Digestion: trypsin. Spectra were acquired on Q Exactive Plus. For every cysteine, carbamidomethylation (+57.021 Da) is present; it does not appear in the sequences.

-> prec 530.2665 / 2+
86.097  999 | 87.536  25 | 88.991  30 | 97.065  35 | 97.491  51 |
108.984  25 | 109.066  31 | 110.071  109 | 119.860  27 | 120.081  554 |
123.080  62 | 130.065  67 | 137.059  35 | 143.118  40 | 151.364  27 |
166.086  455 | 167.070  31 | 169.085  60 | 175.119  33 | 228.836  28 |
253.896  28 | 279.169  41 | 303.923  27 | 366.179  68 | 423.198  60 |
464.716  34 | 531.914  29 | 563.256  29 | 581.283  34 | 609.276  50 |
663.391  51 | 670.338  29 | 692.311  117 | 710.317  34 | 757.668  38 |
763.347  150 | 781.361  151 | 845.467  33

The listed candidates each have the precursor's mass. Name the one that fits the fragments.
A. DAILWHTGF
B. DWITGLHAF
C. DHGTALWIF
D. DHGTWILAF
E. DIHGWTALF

Answer E: DIHGWTALF. b and y ions matched in the spectrum: 1 for A, 1 for B, 3 for C, 2 for D and 7 for E.

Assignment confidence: near certain
Peak annotations: 86.097 imm(L/I) | 110.071 imm(H) | 120.081 imm(F) | 166.086 y1 | 279.169 y2 | 366.179 b3 | 423.198 b4 | 581.283 a5 | 609.276 b5 | 692.311 b6-H2O | 710.317 b6 | 763.347 b7-H2O | 781.361 b7